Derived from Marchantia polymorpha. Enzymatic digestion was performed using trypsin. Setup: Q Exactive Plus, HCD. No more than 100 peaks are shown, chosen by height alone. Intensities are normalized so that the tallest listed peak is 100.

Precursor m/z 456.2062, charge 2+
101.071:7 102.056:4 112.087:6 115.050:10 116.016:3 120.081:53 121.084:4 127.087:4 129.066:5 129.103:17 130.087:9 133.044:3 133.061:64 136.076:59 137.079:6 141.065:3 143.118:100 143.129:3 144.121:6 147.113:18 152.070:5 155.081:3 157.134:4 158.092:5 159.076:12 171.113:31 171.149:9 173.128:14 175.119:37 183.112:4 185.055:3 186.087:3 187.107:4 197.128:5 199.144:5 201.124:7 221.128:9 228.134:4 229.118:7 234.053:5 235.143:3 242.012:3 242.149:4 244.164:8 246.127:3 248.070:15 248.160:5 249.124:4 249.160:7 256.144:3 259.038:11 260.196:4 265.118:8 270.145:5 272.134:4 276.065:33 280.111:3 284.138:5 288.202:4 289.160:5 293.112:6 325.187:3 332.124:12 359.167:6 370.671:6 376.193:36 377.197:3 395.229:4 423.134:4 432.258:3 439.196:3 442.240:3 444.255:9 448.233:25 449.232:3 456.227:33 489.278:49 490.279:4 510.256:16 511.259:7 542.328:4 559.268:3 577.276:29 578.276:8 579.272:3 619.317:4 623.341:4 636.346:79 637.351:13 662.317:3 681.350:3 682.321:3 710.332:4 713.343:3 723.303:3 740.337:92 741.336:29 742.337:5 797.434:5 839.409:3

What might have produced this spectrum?
DC[+57.0215]FLSNR, 0.99

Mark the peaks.
636.35 y5
120.08 immonium F
489.28 y4
175.12 y1
376.19 y3
276.07 b2
248.07 a2
637.35 y5 isotope
112.09 immonium R-NH3
359.17 y3-NH3
289.16 y2
158.09 y1-NH3
490.28 y4 isotope
423.13 b3
272.13 y2-NH3
619.32 y5-NH3
121.08 immonium F isotope
133.04 immonium C(cam)
377.20 y3 isotope
Likely interfering peptide: AVYEC[+57.0215]LR, charge 2, m/z 455.73; its peaks: b2 171.11, y2 288.20, y3 448.23, y4 577.28, y5 740.34, y6 839.41